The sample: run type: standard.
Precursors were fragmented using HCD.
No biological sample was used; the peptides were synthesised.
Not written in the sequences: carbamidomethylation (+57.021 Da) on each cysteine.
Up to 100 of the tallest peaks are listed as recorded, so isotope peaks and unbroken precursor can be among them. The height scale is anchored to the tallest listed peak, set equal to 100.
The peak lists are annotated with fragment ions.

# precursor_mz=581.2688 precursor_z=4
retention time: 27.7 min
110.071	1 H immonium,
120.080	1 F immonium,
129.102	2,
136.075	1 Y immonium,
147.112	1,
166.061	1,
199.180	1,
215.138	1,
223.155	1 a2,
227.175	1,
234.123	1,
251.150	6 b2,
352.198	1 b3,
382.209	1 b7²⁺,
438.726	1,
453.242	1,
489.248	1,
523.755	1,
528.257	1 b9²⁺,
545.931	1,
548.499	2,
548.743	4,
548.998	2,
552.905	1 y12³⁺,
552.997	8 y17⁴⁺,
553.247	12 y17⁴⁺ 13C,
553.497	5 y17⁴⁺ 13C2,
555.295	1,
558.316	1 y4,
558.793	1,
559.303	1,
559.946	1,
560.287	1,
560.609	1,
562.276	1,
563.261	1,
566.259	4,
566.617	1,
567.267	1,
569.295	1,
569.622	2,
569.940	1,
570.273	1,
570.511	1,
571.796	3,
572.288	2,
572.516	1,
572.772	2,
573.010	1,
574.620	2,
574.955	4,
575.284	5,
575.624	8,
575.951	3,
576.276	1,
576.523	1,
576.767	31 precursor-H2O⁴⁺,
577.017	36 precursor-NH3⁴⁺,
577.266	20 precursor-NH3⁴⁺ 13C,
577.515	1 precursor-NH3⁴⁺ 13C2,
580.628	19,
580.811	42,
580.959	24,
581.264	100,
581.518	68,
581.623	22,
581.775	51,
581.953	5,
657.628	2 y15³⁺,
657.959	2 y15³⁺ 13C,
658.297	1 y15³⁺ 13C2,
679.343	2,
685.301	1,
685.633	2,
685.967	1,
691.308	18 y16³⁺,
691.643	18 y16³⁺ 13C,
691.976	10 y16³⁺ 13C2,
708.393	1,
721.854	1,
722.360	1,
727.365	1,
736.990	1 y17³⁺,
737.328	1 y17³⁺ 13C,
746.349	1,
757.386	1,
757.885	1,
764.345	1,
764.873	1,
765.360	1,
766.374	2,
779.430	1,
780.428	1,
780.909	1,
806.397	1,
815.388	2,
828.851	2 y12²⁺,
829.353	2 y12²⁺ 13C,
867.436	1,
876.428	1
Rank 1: IHTGEKPYECNQCFHVFR (0.90)
Error: -0.4 ppm
Order not fixed by the main ion series: G4-K6, Y8-E9, C10-F14, H15-R18